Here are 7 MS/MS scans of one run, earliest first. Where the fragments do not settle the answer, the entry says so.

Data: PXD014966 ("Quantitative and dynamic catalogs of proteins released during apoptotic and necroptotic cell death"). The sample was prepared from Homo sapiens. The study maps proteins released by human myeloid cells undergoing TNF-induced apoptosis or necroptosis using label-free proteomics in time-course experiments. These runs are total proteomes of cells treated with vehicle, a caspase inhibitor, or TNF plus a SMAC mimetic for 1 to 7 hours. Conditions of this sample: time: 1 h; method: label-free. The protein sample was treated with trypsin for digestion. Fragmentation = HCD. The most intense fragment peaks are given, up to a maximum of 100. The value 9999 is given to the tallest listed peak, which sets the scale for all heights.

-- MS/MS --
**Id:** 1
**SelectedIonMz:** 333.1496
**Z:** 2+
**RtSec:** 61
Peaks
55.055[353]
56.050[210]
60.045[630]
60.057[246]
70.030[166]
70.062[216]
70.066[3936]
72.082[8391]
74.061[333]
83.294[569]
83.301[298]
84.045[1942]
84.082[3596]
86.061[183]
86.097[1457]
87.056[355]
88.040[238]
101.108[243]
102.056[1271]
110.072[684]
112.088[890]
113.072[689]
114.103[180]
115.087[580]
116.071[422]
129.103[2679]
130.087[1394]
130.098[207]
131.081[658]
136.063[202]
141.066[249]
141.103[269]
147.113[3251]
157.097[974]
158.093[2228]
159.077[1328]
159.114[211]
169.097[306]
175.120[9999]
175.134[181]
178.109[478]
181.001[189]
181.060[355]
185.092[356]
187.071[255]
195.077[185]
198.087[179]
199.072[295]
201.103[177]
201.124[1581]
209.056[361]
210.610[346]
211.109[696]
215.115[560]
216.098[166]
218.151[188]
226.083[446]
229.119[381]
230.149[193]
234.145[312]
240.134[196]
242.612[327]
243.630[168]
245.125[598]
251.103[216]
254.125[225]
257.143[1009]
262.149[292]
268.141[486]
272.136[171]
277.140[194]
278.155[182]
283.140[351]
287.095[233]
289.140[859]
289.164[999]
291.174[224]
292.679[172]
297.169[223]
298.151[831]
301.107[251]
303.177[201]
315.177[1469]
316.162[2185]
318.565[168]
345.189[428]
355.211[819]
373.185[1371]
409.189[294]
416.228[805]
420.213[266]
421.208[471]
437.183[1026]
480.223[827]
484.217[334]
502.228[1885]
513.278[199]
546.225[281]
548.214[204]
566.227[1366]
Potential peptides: no confident match

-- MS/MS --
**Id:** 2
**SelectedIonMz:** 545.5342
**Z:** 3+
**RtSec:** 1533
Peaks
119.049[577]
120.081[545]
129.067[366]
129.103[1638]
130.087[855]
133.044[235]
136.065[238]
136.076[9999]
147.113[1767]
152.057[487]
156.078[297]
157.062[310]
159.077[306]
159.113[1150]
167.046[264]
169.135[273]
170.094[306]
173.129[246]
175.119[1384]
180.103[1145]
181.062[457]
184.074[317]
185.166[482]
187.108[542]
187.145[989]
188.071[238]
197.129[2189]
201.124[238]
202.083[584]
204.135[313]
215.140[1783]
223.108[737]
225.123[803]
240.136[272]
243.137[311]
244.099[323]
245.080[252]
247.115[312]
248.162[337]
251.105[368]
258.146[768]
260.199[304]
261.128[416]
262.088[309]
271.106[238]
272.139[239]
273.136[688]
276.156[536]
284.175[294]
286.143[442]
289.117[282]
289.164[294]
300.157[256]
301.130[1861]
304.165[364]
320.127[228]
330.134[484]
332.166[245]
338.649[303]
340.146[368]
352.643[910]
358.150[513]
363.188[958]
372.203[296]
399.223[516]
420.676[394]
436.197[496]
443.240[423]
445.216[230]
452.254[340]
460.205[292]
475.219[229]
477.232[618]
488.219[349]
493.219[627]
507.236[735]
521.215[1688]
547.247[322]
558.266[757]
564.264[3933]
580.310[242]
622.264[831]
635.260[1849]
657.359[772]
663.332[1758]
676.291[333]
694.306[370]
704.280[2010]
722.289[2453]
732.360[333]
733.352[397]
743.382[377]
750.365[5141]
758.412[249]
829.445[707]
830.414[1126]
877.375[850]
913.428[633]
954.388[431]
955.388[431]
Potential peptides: none found
Several fragments fit a peptide of similar m/z: HYGYNSYSVSNSEK, 3+, precursor 545.57. Ions: y1 147.11, y2 276.16, b2 301.13, b3 358.15, y3 363.19, y4 477.23, b4 521.22, y5 564.26, b5 635.26, y6 663.33, b6 722.29, y7 750.37, y8 913.43

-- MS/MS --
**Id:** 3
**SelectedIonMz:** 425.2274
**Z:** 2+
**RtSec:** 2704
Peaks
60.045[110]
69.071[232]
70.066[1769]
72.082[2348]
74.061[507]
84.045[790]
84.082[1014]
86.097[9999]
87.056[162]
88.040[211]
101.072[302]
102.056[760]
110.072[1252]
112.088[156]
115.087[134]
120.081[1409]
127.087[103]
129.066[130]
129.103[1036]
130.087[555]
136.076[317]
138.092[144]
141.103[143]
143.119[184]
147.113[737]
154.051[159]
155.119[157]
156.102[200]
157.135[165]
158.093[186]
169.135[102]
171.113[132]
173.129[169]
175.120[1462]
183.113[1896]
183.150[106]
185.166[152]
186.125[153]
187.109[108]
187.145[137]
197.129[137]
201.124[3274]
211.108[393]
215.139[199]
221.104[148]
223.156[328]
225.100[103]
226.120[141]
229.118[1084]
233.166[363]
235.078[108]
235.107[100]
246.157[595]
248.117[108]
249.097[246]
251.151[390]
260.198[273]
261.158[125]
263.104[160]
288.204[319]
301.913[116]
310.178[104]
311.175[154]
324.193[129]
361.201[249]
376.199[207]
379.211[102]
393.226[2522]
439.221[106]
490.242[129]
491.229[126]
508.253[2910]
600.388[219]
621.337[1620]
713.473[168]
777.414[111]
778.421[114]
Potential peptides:
- EVIDFAR, 80%
Labelled peaks:
72.08  Imm-V
84.05  Imm-E-H2O
86.10  Imm-L/I
88.04  Imm-D
102.06  a1
112.09  Imm-R-NH3
120.08  Imm-F
158.09  y1-NH3
175.12  y1
201.12  a2
211.11  b2-H2O
229.12  b2
235.11  internal-DF-CO
246.16  y2
263.10  internal-DF
311.18  y5++
324.19  b3-H2O
376.20  y3-NH3
393.23  y3
439.22  b4-H2O
490.24  y4-H2O
491.23  y4-NH3
508.25  y4
621.34  y5

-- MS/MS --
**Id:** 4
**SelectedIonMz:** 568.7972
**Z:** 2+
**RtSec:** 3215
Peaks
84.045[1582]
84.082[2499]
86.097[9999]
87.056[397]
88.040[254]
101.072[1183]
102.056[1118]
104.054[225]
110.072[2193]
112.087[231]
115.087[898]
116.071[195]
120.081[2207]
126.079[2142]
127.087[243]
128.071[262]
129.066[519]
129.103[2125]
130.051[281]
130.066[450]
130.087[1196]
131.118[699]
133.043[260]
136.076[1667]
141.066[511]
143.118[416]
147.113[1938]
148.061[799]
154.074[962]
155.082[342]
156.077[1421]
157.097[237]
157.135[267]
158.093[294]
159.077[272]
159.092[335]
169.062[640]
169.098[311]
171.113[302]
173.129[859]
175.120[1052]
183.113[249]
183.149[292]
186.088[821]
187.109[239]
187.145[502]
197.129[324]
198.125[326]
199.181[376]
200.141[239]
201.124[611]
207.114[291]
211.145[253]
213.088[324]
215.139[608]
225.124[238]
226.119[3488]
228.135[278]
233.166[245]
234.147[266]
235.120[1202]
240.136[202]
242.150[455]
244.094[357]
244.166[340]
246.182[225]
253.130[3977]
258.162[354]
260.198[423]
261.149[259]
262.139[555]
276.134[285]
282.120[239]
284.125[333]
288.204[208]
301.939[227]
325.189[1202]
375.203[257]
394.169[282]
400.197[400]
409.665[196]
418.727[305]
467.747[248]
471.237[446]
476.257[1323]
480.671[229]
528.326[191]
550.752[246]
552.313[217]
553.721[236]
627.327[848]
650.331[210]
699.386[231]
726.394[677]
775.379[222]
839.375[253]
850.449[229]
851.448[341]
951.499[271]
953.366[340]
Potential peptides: none found

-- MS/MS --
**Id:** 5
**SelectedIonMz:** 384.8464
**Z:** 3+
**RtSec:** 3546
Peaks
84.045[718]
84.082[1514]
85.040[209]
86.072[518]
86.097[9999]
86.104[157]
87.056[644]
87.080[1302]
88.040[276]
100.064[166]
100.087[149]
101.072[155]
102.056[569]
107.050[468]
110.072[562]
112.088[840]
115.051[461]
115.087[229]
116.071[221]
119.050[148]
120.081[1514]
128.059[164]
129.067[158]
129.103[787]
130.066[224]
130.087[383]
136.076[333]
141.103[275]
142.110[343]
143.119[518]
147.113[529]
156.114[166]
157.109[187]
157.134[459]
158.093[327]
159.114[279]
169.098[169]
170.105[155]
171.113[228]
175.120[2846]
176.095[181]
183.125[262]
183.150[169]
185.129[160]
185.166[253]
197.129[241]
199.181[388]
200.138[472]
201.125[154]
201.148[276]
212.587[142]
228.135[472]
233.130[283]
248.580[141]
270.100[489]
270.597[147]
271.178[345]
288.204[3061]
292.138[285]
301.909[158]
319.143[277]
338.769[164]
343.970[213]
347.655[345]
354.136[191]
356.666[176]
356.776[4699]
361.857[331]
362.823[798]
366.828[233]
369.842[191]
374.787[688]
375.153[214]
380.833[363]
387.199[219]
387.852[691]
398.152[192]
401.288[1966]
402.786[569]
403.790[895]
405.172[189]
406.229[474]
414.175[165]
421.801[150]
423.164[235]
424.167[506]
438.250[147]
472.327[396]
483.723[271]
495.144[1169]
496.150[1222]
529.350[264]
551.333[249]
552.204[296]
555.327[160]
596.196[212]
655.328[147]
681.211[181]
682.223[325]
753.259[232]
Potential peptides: unknown

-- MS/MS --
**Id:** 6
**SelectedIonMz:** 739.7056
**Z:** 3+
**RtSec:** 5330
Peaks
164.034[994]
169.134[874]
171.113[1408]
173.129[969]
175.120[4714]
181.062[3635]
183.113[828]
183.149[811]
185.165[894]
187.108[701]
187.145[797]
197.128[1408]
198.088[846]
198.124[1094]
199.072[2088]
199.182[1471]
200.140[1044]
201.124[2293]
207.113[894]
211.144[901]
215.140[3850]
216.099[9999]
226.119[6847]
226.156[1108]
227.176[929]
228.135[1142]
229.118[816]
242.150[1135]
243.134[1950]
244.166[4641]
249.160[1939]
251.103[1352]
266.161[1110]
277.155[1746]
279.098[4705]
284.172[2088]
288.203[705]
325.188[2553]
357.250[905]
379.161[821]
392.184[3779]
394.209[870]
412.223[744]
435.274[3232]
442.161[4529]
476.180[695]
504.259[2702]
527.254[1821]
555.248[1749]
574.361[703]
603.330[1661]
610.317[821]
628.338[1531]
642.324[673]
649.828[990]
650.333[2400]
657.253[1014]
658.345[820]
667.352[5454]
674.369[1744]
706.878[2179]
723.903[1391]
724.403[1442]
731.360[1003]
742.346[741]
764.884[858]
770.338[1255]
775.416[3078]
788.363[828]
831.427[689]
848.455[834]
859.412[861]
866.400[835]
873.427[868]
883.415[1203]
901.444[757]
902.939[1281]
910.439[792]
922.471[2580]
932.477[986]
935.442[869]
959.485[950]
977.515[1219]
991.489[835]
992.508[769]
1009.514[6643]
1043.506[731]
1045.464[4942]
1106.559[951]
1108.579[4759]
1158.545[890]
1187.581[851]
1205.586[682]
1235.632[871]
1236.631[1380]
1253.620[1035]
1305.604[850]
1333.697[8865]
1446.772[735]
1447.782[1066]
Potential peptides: unknown

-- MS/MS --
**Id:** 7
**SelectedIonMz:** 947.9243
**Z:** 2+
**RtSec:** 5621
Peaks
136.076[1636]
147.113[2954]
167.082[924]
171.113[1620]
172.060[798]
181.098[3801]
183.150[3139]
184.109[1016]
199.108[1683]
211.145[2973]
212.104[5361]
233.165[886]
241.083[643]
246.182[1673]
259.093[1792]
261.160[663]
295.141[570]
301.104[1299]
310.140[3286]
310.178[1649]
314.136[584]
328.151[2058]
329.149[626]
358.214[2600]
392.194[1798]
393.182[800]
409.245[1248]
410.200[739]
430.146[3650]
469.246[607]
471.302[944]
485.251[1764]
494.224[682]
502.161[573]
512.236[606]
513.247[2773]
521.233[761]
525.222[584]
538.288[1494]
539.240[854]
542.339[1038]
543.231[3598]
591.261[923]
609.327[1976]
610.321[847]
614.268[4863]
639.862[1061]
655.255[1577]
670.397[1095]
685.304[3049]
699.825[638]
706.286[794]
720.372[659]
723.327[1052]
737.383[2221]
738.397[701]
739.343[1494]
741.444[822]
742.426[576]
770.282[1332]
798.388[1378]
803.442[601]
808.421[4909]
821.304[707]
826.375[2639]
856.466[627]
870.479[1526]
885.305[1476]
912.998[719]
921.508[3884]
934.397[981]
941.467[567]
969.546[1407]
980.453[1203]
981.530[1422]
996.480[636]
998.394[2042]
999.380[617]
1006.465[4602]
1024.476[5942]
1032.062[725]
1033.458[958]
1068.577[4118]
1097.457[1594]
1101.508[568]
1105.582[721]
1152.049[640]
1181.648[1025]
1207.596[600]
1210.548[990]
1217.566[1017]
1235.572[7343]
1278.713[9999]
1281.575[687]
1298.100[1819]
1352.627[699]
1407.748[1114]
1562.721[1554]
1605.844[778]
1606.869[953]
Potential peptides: unidentified